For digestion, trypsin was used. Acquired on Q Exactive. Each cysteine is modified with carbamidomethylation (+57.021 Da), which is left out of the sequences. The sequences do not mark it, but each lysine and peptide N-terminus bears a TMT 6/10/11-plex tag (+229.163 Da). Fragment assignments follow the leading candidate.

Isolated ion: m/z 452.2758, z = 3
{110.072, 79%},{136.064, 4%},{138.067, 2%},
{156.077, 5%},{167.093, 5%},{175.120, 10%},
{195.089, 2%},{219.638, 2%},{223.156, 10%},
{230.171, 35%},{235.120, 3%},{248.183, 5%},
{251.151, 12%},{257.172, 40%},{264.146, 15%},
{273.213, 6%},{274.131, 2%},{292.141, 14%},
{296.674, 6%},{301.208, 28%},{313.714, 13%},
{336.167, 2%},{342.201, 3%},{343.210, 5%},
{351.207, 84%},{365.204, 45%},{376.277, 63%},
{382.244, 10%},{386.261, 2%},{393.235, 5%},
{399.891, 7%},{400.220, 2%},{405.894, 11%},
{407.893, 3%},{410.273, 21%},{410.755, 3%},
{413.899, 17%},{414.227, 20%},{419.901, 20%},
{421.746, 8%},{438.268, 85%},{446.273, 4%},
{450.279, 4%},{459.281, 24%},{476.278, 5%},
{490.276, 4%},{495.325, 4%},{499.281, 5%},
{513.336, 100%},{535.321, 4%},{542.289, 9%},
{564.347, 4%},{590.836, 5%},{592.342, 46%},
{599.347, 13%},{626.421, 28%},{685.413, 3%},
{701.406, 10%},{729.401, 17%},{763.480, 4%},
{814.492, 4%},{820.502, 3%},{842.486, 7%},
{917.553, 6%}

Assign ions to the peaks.
110.072: imm(H), 167.093: internal GH-CO, 195.089: internal GH, 219.638: b2 2+, 223.156: internal HL-CO, 230.171: cleaved tag, 235.120: internal HP, 251.151: internal HL, 257.172: y2 2+, 273.213: a1, 292.141: internal HPG, 296.674: b4 2+, 301.208: b1, 313.714: y3 2+, 365.204: b5 2+, 376.277: y1, 382.244: y4 2+, 410.273: a2, 410.755: y5 2+, 421.746: b6 2+, 438.268: b2, 446.273: p-H2O 3+, 459.281: y6 2+, 490.276: b7 2+, 495.325: y2-H2O, 513.336: y2, 535.321: b3, 542.289: internal PGHLH, 564.347: a4, 592.342: b4, 626.421: y3, 701.406: a5, 729.401: b5, 763.480: y4, 814.492: a6, 820.502: y5, 842.486: b6, 917.553: y6

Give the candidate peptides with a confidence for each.
AHPGHLHK
Conf.: 99%
Also possible: none found